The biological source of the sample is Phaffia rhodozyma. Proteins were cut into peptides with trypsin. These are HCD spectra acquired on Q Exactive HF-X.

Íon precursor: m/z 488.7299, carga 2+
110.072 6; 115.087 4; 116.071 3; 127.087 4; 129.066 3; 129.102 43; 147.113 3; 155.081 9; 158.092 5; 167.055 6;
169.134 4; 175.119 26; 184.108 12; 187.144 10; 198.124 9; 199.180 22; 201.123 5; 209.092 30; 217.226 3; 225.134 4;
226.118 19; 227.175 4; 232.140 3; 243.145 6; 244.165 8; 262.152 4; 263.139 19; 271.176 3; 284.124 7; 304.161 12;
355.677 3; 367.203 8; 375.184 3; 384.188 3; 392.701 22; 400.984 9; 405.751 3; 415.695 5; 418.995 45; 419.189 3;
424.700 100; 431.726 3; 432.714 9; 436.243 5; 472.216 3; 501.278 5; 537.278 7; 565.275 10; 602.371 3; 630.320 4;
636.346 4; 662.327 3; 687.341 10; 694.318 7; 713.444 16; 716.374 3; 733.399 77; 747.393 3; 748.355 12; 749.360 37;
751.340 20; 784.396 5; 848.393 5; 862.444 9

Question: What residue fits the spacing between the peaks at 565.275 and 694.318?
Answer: The separation is 129.043, consistent with glutamate (E) at residue mass 129.043.

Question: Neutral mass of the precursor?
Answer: Take the m/z, subtract 1.00728, multiply what remains by 2, and you get 975.445 Da.

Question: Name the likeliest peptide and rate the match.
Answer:
- GAPGEGM(+15.99)VSR - 0.99

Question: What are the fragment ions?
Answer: 129.066 -> b2; 158.092 -> y1-NH3; 175.119 -> y1; 198.124 -> a3; 226.118 -> b3; 262.152 -> y2; 284.124 -> internal PGE; 392.701 -> y8-CH4SO++; 415.695 -> y8-H2O++; 424.700 -> y8++; 501.278 -> y5-CH4SO; 565.275 -> y5; 630.320 -> y6-CH4SO; 687.341 -> y7-CH4SO; 694.318 -> y6; 751.340 -> y7; 784.396 -> y8-CH4SO; 848.393 -> y8